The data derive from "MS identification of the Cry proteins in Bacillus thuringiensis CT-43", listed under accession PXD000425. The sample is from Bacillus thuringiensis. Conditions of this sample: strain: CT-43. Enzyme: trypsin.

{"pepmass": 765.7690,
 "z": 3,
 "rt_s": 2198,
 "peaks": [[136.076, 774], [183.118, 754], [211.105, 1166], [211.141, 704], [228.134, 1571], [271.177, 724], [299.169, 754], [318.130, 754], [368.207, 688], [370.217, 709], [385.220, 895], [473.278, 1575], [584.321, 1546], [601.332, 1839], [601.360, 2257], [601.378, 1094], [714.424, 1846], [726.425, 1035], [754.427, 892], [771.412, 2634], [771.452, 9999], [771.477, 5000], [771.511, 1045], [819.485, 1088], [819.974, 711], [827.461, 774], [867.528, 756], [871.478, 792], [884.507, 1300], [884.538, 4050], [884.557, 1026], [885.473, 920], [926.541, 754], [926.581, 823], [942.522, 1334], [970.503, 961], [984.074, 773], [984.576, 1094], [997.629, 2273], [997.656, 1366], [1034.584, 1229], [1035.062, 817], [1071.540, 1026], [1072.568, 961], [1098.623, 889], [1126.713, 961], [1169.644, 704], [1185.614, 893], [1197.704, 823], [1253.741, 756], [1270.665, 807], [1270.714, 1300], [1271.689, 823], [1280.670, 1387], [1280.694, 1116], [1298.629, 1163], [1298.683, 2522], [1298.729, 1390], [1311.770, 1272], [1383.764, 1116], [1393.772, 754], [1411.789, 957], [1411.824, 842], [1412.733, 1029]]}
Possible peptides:
* LNTDTLARVNAELIGLQANIR | 0.99
Theoretical neutral mass: 2294.2706 Da
Error: +6.3 ppm
Backbone bonds with an ion: 14 of 20
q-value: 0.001
Neutral mass: 2294.285 Da
Matched peaks: 211.105 b2-NH3 | 228.134 b2 | 271.177 y2-NH3 | 318.130 int(TDT) | 385.220 y3-NH3 | 473.278 y4 | 584.321 y5-NH3 | 601.332 y5 | 714.424 y6 | 754.427 y7-NH3 | 771.452 y7 | 819.485 y15²⁺ | 884.538 y8 | 885.473 b8 | 926.541 y17²⁺ | 984.074 y18²⁺ | 984.576 y18²⁺ isotope | 997.629 y9 | 1034.584 y19²⁺ | 1169.644 b11 | 1197.704 y11 | 1280.670 b12-H2O | 1298.683 b12 | 1311.770 y12 | 1383.764 a13 | 1393.772 y13-NH3 | 1411.789 b13